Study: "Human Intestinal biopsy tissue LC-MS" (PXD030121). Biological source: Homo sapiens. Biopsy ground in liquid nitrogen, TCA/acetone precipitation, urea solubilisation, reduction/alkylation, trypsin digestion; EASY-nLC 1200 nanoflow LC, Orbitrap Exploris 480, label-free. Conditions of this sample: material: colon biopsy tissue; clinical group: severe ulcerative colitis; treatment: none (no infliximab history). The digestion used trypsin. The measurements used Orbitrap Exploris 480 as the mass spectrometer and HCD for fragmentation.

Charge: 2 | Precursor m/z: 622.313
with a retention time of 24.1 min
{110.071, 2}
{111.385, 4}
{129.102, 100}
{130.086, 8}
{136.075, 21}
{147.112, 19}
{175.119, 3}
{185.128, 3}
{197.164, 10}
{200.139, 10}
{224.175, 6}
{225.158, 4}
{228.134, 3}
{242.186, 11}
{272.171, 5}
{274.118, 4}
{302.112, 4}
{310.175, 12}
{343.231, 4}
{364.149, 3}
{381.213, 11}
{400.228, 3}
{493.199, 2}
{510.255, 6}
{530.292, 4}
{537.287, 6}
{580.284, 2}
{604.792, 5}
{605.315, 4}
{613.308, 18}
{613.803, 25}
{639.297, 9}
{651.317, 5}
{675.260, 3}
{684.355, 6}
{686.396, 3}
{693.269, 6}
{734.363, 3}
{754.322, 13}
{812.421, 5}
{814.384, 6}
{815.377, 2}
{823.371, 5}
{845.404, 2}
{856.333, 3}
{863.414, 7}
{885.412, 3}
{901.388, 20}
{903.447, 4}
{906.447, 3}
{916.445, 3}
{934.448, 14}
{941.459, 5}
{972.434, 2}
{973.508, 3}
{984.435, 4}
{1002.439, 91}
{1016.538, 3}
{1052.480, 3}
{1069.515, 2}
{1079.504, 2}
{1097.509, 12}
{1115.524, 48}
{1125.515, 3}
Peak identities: y1 +K 147.112, y2 +Y 310.175, y3 +A 381.213, y4 +E 510.255, y5 +E 639.297, y6 +D 754.322, y7 +F 901.388, y8 +T 1002.439, y9 +L 1115.524, b2 +KL 242.186, b3 +T 343.231, b6 +FDE 734.363, b7 +E 863.414, b8 +A 934.448, b9 +Y 1097.509, y1-H2O 129.102, y1-NH3 130.086, y8-H2O 984.435, b2-H2O 224.175, b2-NH3 225.158, b7-H2O 845.404, b8-H2O 916.445, b9-H2O 1079.504, a9 1069.515, p-H2O²⁺ 613.308, p-NH3²⁺ 613.803, int(TFD) 364.149, immonium Y 136.075
Possible identities:
1. KLTFDEEAYK	almost certain, 99%
Formula: C57H86N12O19
Calculated mass: 1242.6132 Da
Share of listed intensity explained: 76%
Bonds covered: 9 of 9
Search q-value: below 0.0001
Protein: Protein HTATIP2 (HTATIP2, Q9BUP3)
Order not shown by the fragments: none
Further peaks fit a co-eluting peptide: DWEQFHQPR/2 at m/z 621.78, with y1 175.119, y2 272.171, b2 302.112, y3 400.228, y4 537.287, y5 684.355, y7 941.459